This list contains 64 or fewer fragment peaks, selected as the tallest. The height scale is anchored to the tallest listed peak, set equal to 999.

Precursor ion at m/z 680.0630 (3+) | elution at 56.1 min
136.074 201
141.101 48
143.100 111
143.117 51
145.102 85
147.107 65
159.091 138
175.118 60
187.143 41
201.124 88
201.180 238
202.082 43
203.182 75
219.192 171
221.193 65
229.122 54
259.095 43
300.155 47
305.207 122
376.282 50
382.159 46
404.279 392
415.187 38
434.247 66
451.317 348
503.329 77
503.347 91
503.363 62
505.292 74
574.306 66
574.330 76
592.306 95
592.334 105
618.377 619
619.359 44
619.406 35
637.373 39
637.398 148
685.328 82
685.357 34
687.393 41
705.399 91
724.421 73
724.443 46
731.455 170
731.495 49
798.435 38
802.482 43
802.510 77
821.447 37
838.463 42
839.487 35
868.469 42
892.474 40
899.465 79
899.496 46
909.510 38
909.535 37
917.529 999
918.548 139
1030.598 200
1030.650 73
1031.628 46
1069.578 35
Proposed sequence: [+304.2054]-VVDLADIVANSWK[+304.2054]
Match probability: 0.99
Other possibilities: none
Calculated mass: 2037.1720 Da | Mass error: -2.4 ppm | Explained intensity: 52% | Bonds covered: 12 of 12 | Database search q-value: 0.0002 | Source protein: Glyceraldehyde-3-phosphate dehydrogenase (F8UX79) | Location: 393-405 | Stretches of unproven order: none
Annotated peaks:
b6	917.529
b3	618.377
b1	404.279
y1	451.317
b7	1030.598
b4	731.455
y2	637.398
W immonium	159.091
b2	503.347
b5	802.510
y3	724.421
a1	376.282
internal-DLA	300.155
internal-NS	202.082
y4	838.463
y5-NH3	892.474
y5	909.510
y4-NH3	821.447

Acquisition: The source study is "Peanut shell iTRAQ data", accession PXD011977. The sample was taken from Arachis hypogaea. Experimental condition: run type: fraction series; material: shell; extract: high-pH reversed-phase peptide fraction; itraq channels: mixed treatment conditions. The enzyme used for digestion was trypsin. Instrument: TripleTOF 5600.